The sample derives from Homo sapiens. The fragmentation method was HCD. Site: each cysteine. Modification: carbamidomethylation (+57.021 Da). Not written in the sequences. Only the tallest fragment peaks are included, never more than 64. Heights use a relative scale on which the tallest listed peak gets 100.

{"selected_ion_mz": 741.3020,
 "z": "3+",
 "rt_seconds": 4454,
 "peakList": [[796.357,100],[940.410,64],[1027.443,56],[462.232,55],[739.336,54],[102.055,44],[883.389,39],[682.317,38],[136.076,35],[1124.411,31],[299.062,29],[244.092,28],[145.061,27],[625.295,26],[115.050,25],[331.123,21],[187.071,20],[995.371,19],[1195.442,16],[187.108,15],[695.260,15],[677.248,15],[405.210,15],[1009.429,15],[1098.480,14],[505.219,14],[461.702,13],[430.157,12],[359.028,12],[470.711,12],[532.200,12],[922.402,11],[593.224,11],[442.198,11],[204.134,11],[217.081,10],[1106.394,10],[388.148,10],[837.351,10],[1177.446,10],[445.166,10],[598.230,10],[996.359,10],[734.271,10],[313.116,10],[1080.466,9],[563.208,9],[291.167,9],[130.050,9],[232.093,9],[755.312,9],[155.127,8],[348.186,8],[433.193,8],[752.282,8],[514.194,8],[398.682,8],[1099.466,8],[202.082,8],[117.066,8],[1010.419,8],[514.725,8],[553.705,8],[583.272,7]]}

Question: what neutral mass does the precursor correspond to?
The neutral mass is 2220.884 Da, from (m/z − 1.00728) × 3.

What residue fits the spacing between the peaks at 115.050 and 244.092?
For a gap of 129.042, the match is glutamate (E), with residue mass 129.043.

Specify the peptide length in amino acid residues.
It has 27 residues.

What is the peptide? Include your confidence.
GGESGGSYGGGEEASGSGGGYGGGSGK
Conf.: 99%

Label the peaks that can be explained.
y2: 204.134
y3: 291.167
y4: 348.186
y5: 405.210
y6: 462.232
y7: 625.295
y8: 682.317
y9: 739.336
y10: 796.357
y10²⁺: 398.682
y11: 883.389
y11²⁺: 442.198
y12: 940.410
y12²⁺: 470.711
y13: 1027.443
y14: 1098.480
b2: 115.050
b3: 244.092
b4: 331.123
b5: 388.148
b6: 445.166
b7: 532.200
b8: 695.260
b9: 752.282
b12: 995.371
b13: 1124.411
b14: 1195.442
y2-NH3: 187.108
y11-H2O²⁺: 433.193
y12-H2O: 922.402
y12-H2O²⁺: 461.702
y13-H2O: 1009.429
y13-NH3: 1010.419
y13-H2O²⁺: 505.219
y14-H2O: 1080.466
y19-H2O²⁺: 755.312
b4-H2O: 313.116
b7-H2O: 514.194
b8-H2O: 677.248
b9-H2O: 734.271
b13-H2O: 1106.394
b14-H2O: 1177.446
int. SG-CO: 117.066
int. SG: 145.061
int. GE: 187.071
int. SGG: 202.082
int. ES: 217.081
int. SGS: 232.093
imm E: 102.055
imm Y: 136.076

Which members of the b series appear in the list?
b2, b3, b4, b5, b6, b7, b8, b9, b12, b13 and b14.

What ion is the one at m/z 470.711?
m/z 470.711 corresponds to y12²⁺, i.e. the last 12 residues (GSGGGYGGGSGK), charge 2+.